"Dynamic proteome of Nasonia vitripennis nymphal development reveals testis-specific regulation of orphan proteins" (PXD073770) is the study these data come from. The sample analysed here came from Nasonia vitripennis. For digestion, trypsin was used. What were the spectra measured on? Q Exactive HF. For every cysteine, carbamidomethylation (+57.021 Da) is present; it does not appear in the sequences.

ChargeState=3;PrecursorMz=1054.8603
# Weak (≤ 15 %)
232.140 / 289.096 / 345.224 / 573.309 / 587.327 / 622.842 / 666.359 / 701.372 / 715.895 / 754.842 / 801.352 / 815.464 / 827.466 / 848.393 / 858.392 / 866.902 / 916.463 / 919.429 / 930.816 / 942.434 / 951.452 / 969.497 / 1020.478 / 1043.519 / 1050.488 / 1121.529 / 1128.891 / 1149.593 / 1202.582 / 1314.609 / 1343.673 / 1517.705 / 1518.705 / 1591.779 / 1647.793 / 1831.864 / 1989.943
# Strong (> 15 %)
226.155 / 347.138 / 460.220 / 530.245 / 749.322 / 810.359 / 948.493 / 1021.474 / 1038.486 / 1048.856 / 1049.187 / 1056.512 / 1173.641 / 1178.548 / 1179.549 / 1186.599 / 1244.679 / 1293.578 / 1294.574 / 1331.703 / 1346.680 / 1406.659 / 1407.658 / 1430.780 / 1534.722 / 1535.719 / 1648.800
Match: QEDEGNRLIFECQLVSAPKPEITWFR
Reliability: highly likely
Alternatives: none
PTMs: only the fixed ones | Error: -0.4 ppm | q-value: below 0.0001 | Precursor neutral mass: 3161.559 Da | Order taken from the database: Q1-D3, E4-L8, I9-F10, E11-Q13, P18-K19, P20-R26
Labelled peaks:
  226.155 int. PK
  289.096 int. CQ
  587.327 y9^2+
  622.842 y10^2+
  666.359 y11^2+
  715.895 y12^2+
  801.352 b13-H2O^2+
  810.359 b13^2+
  827.466 y14-H2O^2+
  858.392 b14-NH3^2+
  866.902 b14^2+
  930.816 y23^3+
  942.434 b8
  948.493 y7
  1038.486 b9-NH3
  1048.856 precursor-H2O^3+
  1049.187 precursor-NH3^3+
  1173.641 y9
  1202.582 b10
  1244.679 y10
  1331.703 y11
  1430.780 y12
  1831.864 b15
  1989.943 b17
Probably co-isolated: TNMLLQLDGTTAVCEDIGR, charge 2, m/z 1054.00; its peaks: y2 232.140, y3 345.224, b3 347.138, b4 460.220, b5 573.309, y6 749.322, y7 848.393, y8 919.429, y9 1020.478, y10 1121.529, y11 1178.548, y12 1293.578, y13 1406.659, y14 1534.722, y15 1647.793